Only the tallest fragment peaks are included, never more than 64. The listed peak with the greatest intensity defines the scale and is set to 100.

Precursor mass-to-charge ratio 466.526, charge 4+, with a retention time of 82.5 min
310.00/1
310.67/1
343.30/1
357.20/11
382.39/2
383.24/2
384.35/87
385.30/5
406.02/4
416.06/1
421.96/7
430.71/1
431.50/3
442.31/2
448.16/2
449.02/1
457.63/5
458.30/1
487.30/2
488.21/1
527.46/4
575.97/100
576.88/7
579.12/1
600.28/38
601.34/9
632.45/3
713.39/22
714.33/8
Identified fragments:
y9(2+)	527.46
y10(2+) +P	575.97
y11(2+) +L	632.45
b6	600.28
b7 +L	713.39
b7(2+)	357.20
b8(2+) +P	406.02
y10(3+) or y3-H2O	384.35
b6 iso1	601.34
b7 iso1	714.33
Assignment: KGDDALLPIGDLRPVKR
Match probability: 99%
Modified residues: none
Elemental formula: C82H143N25O24
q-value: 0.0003
Measured neutral mass: 1862.075 Da
Order not fixed by the main ion series: K1-L6, I9-R17

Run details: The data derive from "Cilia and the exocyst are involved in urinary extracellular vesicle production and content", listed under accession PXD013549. The sample under study is from Canis lupus familiaris. Sample details: strain: MDCK; material: extracellular vesicles from conditioned medium; medium: MEM with 5% exosome-depleted FBS; extract: ultracentrifugation pellet, tryptic digest. The digesting enzyme was trypsin. Instrument: LTQ Orbitrap Elite. Fragments were measured at unit resolution, so match them within 0.5 m/z.